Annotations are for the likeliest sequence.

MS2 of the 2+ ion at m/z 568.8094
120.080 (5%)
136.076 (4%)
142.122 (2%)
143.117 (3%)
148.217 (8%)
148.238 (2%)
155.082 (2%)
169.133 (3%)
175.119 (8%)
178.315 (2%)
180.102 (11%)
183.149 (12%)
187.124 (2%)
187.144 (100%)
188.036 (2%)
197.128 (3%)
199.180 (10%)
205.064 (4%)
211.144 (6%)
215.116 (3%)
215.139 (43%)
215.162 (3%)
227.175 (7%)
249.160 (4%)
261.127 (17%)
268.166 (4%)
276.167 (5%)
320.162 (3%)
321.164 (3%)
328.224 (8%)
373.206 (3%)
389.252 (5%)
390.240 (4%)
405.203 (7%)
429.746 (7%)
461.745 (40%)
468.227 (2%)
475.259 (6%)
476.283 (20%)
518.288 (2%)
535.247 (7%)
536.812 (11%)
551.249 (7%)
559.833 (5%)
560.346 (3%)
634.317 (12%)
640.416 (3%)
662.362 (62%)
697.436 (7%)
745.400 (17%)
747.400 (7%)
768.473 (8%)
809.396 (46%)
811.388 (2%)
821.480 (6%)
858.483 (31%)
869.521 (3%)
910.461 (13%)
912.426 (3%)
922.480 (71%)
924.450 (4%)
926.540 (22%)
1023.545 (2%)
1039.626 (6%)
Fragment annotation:
175.119,y1
276.167,y2
389.252,y3
476.283,y4
662.362,y5
809.396,y6
405.203,y6^2+
922.480,y7
461.745,y7^2+
518.288,y8^2+
215.139,b2
328.224,b3
475.259,b4
745.400,y6-CH4SO
373.206,y6-CH4SO^2+
858.483,y7-CH4SO
429.746,y7-CH4SO^2+
197.128,b2-H2O
187.144,a2
536.812,precursor-CH4SO^2+
199.180,internal II-CO
227.175,internal II
261.127,internal IM(ox)
Peptide matches:
1. TIIM(ox)WSLTR (confident)
Modifications: oxidation on M4
Mass error: -1.5 ppm
Share of listed intensity explained: 71%
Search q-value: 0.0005

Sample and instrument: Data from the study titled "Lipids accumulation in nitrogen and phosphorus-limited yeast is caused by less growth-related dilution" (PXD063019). Species in the dataset: Yarrowia lipolytica and Rhodotorula toruloides. Conditions of this sample: strain: IFO0880; material: cells; method: label-free data-dependent acquisition, Orbitrap Fusion Lumos. The proteins were cleaved with trypsin. Frag. method: HCD.